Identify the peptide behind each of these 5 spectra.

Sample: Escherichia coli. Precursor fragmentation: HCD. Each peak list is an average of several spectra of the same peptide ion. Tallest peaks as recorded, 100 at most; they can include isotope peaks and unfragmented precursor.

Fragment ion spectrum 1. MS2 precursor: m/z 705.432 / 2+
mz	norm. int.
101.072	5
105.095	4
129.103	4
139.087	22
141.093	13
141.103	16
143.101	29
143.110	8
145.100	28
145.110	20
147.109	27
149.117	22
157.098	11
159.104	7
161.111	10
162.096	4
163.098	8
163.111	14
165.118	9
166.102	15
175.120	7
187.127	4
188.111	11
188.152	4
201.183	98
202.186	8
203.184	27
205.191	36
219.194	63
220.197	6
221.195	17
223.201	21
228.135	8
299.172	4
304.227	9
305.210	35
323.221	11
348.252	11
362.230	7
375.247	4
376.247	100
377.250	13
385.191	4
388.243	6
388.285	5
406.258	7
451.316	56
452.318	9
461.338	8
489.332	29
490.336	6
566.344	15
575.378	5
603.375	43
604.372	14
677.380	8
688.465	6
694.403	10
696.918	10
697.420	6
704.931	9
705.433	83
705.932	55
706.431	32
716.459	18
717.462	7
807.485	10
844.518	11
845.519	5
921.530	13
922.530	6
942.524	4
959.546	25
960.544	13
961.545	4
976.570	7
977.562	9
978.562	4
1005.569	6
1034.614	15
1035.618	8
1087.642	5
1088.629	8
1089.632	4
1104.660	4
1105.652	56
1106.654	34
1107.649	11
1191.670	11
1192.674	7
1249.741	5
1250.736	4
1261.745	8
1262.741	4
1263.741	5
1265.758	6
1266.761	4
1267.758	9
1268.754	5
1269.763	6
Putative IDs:
1. (itraq8)-ALNLQDK(itraq8) (firm, 99%)
Theoretical neutral mass: 1408.8499 Da
Taxon: Escherichia coli
Residues whose order the peaks leave open: none
Explained peaks: 101.072 (imm(Q)), 305.210 (tag ion), 348.252 (a1), 376.247 (b1), 377.250 (b1 isotope), 451.316 (y1), 452.318 (y1 isotope), 461.338 (a2), 489.332 (b2), 490.336 (b2 isotope), 566.344 (y2), 575.378 (a3), 603.375 (b3), 604.372 (b3 isotope), 677.380 (y3-NH3), 688.465 (a4), 694.403 (y3), 696.918 (precursor-NH3^2+), 697.420 (precursor-NH3^2+ isotope), 705.433 (precursor^2+), 705.932 (precursor^2+ isotope), 706.431 (precursor^2+ 2nd isotope), 716.459 (b4), 717.462 (b4 isotope), 807.485 (y4), 844.518 (b5), 845.519 (b5 isotope), 921.530 (y5), 922.530 (y5 isotope), 942.524 (b6-NH3), 959.546 (b6), 960.544 (b6 isotope), 961.545 (b6 2nd isotope), 1034.614 (y6), 1035.618 (y6 isotope)

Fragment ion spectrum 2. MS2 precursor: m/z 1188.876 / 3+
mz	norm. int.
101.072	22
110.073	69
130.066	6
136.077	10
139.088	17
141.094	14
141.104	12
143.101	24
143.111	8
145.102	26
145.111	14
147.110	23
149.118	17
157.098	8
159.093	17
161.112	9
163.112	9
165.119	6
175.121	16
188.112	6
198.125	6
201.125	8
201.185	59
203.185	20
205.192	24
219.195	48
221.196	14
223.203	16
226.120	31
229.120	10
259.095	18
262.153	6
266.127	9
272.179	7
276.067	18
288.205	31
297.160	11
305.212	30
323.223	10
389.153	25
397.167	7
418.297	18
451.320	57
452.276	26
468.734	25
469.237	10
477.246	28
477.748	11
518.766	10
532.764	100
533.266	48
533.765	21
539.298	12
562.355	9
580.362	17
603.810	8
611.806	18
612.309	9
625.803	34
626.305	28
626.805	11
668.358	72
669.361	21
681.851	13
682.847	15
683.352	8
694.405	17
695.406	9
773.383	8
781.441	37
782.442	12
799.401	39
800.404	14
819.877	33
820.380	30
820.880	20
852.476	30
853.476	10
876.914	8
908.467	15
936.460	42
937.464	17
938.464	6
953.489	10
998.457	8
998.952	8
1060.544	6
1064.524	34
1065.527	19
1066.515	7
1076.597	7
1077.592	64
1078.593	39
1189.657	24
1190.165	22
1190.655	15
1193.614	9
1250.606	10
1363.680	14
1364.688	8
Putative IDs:
1. (itraq8)-FTDMHQWIC(cam)DLEDFDDDPQASNEK(itraq8) (firm, 99%)
Theoretical neutral mass: 3563.6071 Da
Taxon: Escherichia coli
Residues whose order the peaks leave open: F1-D3, C9-D10, L11-D13, F14-D17, P18-Q19
Explained peaks: 101.072 (imm(Q)), 110.073 (imm(H)), 159.093 (imm(W)), 198.125 (PQ-CO internal), 201.125 (DL-CO internal), 226.120 (PQ internal), 229.120 (DL internal), 266.127 (HQ internal), 276.067 (C(cam)D internal), 297.160 (PQA internal), 305.212 (tag ion), 389.153 (IC(cam)D internal), 397.167 (MHQ internal), 451.320 (y1), 468.734 (b5^2+), 469.237 (b5^2+ isotope), 532.764 (b6^2+), 533.266 (b6^2+ isotope), 533.765 (b6^2+ 2nd isotope), 539.298 (y7^2+), 562.355 (y2-H2O), 580.362 (y2), 625.803 (b7^2+), 626.305 (b7^2+ isotope), 626.805 (b7^2+ 2nd isotope), 668.358 (b3), 669.361 (b3 isotope), 694.405 (y3), 695.406 (y3 isotope), 781.441 (y4), 782.442 (y4 isotope), 799.401 (b4), 800.404 (b4 isotope), 819.877 (b10^2+), 820.380 (b10^2+ isotope), 820.880 (b10^2+ 2nd isotope), 852.476 (y5), 853.476 (y5 isotope), 908.467 (a5), 936.460 (b5), 937.464 (b5 isotope), 938.464 (b5 2nd isotope), 998.457 (b13^2+), 998.952 (b13^2+ isotope), 1064.524 (b6), 1065.527 (b6 isotope), 1066.515 (b6 2nd isotope), 1077.592 (y7), 1078.593 (y7 isotope), 1250.606 (b7), 1363.680 (b8), 1364.688 (b8 isotope)

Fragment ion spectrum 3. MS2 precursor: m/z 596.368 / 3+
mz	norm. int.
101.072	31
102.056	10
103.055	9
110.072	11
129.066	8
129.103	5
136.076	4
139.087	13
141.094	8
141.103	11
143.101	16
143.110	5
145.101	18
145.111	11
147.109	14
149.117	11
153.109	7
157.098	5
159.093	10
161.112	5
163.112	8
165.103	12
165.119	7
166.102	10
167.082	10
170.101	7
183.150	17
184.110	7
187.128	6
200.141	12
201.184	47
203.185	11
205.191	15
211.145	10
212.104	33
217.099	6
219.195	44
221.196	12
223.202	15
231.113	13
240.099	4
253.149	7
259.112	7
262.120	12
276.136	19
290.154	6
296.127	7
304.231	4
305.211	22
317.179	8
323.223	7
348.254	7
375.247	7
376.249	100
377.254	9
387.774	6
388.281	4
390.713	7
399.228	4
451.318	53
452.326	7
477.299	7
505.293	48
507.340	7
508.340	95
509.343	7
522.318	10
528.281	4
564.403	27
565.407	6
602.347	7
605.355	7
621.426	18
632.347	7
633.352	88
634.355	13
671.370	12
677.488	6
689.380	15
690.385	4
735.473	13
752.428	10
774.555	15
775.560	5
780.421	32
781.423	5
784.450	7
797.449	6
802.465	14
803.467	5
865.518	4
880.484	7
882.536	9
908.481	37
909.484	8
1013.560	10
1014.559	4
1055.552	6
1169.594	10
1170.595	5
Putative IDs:
1. (itraq8)-APESLPNPLLK(itraq8) (firm, 98%)
Theoretical neutral mass: 1786.0814 Da
Taxon: Escherichia coli
Residues whose order the peaks leave open: P2-E3, P6-N7
Explained peaks: 102.056 (imm(E)), 305.211 (tag ion), 348.254 (a1), 376.249 (b1), 377.254 (b1 isotope), 387.774 (y4^2+), 388.281 (y4^2+ isotope), 451.318 (y1), 452.326 (y1 isotope), 564.403 (y2), 565.407 (y2 isotope), 602.347 (b3), 671.370 (b4-H2O), 677.488 (y3), 689.380 (b4), 690.385 (b4 isotope), 784.450 (b5-H2O), 802.465 (b5), 803.467 (b5 isotope), 1013.560 (b7), 1014.559 (b7 isotope)

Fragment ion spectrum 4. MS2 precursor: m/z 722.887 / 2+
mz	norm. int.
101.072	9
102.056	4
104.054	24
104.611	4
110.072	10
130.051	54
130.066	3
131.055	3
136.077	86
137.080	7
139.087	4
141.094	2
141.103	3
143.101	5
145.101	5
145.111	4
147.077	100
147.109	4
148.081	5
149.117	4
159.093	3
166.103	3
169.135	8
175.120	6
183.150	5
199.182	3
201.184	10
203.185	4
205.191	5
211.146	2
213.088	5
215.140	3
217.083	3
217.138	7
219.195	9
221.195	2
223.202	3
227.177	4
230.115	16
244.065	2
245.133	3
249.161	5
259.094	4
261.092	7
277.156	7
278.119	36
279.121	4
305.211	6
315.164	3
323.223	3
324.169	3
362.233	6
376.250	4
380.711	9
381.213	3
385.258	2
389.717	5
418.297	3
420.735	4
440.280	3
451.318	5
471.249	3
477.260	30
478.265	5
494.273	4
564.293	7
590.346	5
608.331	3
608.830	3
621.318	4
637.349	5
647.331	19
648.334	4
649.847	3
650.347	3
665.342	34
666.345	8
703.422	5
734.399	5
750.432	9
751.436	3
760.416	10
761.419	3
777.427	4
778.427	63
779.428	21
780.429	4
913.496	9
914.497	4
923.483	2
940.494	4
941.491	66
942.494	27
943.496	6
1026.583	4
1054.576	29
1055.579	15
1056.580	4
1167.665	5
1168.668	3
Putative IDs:
1. (itraq8)-GDSTIYLLMQ (firm, 99%)
Theoretical neutral mass: 1443.7586 Da
Taxon: Escherichia coli
Residues whose order the peaks leave open: none
Explained peaks: 101.072 (imm(Q)), 104.054 (imm(M)), 130.051 (y1-NH3), 131.055 (y1-NH3 isotope), 136.077 (imm(Y)), 137.080 (imm(Y) isotope), 147.077 (y1), 148.081 (y1 isotope), 199.182 (LL-CO internal), 215.140 (TI internal), 217.138 (LM-CO internal), 227.177 (LL internal), 245.133 (LM internal), 249.161 (IY-CO internal), 261.092 (y2-NH3), 277.156 (IY internal), 278.119 (y2), 279.121 (y2 isotope), 305.211 (tag ion), 362.233 (b1), 477.260 (b2), 478.265 (b2 isotope), 564.293 (b3), 637.349 (a4), 647.331 (b4-H2O), 648.334 (b4-H2O isotope), 665.342 (b4), 666.345 (b4 isotope), 750.432 (a5), 751.436 (a5 isotope), 760.416 (b5-H2O), 761.419 (b5-H2O isotope), 778.427 (b5), 779.428 (b5 isotope), 780.429 (b5 2nd isotope), 913.496 (a6), 914.497 (a6 isotope), 923.483 (b6-H2O), 941.491 (b6), 942.494 (b6 isotope), 943.496 (b6 2nd isotope), 1026.583 (a7), 1054.576 (b7), 1055.579 (b7 isotope), 1056.580 (b7 2nd isotope), 1167.665 (b8), 1168.668 (b8 isotope)

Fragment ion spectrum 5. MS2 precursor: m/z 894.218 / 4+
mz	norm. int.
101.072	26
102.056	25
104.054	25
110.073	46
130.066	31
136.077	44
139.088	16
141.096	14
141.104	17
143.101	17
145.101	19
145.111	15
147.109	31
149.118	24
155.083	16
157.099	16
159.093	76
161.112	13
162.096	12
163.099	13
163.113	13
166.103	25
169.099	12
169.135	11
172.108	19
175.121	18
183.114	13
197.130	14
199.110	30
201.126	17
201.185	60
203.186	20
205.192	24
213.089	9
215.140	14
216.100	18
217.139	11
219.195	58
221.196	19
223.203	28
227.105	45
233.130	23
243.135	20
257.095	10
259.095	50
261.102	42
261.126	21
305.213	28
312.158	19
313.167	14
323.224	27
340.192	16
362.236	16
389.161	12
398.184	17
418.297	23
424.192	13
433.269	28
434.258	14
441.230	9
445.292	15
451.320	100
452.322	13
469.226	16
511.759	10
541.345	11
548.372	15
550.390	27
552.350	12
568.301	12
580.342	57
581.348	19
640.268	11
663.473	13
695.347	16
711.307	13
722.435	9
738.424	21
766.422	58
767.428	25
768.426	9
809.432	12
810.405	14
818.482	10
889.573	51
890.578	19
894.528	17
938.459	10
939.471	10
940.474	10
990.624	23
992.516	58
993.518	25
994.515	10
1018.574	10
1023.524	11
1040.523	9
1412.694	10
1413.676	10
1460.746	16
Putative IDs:
1. (itraq8)-GAFWPEPGWGAPYYTN(deam)AVSQVTPELVK(itraq8) (good, 90%)
Theoretical neutral mass: 3572.8441 Da
Taxon: Escherichia coli
Residues whose order the peaks leave open: P5-E6, P7-A11, P12-V21, P23-E24
Explained peaks: 101.072 (imm(Q)), 102.056 (imm(E)), 136.077 (imm(Y)), 159.093 (imm(W)), 305.213 (tag ion), 340.192 (PEL internal), 362.236 (b1), 398.184 (PGWG internal), 424.192 (PYY internal), 433.269 (b2), 441.230 (TPEL internal), 445.292 (y5^2+), 451.320 (y1), 452.322 (y1 isotope), 469.226 (PGWGA internal), 550.390 (y2), 552.350 (a3), 580.342 (b3), 581.348 (b3 isotope), 640.268 (PYYTN(deam) internal), 663.473 (y3), 711.307 (PYYTN(deam)A internal), 738.424 (a4), 766.422 (b4), 767.428 (b4 isotope), 768.426 (b4 2nd isotope), 889.573 (y5), 890.578 (y5 isotope), 990.624 (y6), 992.516 (b6), 993.518 (b6 isotope), 994.515 (b6 2nd isotope), 1460.746 (b11)